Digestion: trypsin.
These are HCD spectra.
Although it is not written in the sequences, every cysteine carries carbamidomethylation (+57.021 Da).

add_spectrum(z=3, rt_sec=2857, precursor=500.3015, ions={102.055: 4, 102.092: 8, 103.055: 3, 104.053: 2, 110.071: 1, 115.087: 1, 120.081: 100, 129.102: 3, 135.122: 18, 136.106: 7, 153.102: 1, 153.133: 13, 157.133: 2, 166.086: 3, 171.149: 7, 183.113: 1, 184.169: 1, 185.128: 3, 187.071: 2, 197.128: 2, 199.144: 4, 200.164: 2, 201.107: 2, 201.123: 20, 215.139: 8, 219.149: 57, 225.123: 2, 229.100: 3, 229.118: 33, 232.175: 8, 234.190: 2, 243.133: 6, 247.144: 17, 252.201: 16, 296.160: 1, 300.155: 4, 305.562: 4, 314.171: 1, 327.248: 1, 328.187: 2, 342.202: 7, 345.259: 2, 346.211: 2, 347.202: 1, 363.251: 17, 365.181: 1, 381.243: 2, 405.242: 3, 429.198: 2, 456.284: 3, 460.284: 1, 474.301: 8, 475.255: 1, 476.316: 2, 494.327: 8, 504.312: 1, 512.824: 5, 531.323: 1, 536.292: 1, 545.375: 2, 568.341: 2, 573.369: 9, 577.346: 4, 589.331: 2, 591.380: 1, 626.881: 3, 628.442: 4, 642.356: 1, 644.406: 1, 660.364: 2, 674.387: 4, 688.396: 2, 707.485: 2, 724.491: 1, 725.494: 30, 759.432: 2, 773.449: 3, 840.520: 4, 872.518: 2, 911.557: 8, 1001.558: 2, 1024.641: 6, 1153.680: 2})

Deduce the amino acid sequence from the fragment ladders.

The precursor is at m/z 500.3015, its charge is 3+, and its neutral mass is 1497.883 Da.

y-ion series, C-terminus onward, starting at 19.018 (water plus a proton):
y1 153.133: +134.115 = K(+6.02)
y2 252.201: +99.068 = V
y3 381.243: +129.042 = E
y4 494.327: +113.084 = L/I
y5 628.442: +134.115 = K(+6.02)
y6 725.494: +97.052 = P
y7 840.520: +115.026 = D
y8 911.557: +71.037 = A
y9 1024.641: +113.084 = L/I
y10 1153.680: +129.039 = E
From: last y ion; to: whole peptide (MH+); difference: 345.21 = an unassigned stretch

b ladder as read from the N-terminus, with a proton (1.007) as the base:
b2 247.144: +246.137 = a gap consistent with F + V
b3 346.211: +99.067 = V
b4 475.255: +129.044 = E

Partial sequence: <246.137>VELADPK[+6.0201]LEVK[+6.0201]. I and L are not distinguished.

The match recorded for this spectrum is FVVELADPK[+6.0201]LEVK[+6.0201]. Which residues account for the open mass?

FV weighs 246.137, for the gap of 246.137.
Whole peptide: calculated 1497.885 Da, measured 1497.883.

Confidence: very high, 99%
Fragment ions: immonium E (102.055) | immonium F (120.081) | y1-H2O (135.122) | y1-NH3 (136.106) | y1 (153.133) | LA-CO internal (157.133) | VV-CO internal (171.149) | LA internal (185.128) | AD internal (187.071) | VV internal (199.144) | VE-CO internal (201.123) | EL-CO internal (215.139) | a2 (219.149) | EL-H2O internal (225.123) | VE internal (229.118) | PK[+6.0201] internal (232.175) | y2-H2O (234.190) | EL internal (243.133) | b2 (247.144) | y2 (252.201) | ELA-H2O internal (296.160) | LAD internal (300.155) | ELA internal (314.171) | VVE internal (328.187) | VEL internal (342.202) | PK[+6.0201]L internal (345.259) | b3 (346.211) | DPK[+6.0201] internal (347.202) | y6 2+ (363.251) | y3 (381.243) | ELAD internal (429.198) | y8 2+ (456.284) | DPK[+6.0201]L internal (460.284) | PK[+6.0201]LE internal (474.301) | b4 (475.255) | y4-H2O (476.316) | y4 (494.327) | y9-NH3 2+ (504.312) | y9 2+ (512.824) | y10-H2O 2+ (568.341) | PK[+6.0201]LEV internal (573.369) | y10 2+ (577.346) | y11 2+ (626.881) | y5 (628.442) | y6-H2O (707.485) | y6 (725.494) | y7 (840.520) | y8 (911.557) | y9 (1024.641) | y10 (1153.680)